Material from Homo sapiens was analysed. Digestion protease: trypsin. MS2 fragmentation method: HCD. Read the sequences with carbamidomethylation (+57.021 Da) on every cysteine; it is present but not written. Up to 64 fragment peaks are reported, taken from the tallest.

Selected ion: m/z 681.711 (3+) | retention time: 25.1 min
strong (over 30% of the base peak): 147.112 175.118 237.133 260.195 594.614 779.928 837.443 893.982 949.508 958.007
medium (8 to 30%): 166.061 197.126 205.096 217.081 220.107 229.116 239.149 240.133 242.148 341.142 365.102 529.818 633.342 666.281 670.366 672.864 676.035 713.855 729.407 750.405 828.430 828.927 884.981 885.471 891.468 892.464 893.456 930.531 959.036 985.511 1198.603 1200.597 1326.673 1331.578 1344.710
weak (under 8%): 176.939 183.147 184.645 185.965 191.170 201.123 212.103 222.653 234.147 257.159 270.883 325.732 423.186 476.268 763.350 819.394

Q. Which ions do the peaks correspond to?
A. 147.112 y1 | 201.123 int. LD-CO | 217.081 int. DT | 229.116 int. LD | 239.149 b2-H2O | 240.133 b2-NH3 | 242.148 int. QL | 257.159 b2 | 260.195 y2 | 476.268 y4 | 529.818 y9(2+) | 672.864 y12(2+) | 676.035 precursor-NH3(3+) | 729.407 y13(2+) | 779.928 y14(2+) | 828.430 y15-H2O(2+) | 828.927 y15-NH3(2+) | 837.443 y15(2+) | 884.981 y16-H2O(2+) | 885.471 y16-NH3(2+) | 892.464 b16(2+) | 893.982 y16(2+) | 930.531 y8 | 949.508 y17-NH3(2+) | 958.007 y17(2+) | 1344.710 y12

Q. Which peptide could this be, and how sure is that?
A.
  KQLDTLGNDKGRLQSELK	near certain

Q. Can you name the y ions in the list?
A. y1, y2, y4, y8, y9, y12, y13, y14, y15, y16 and y17.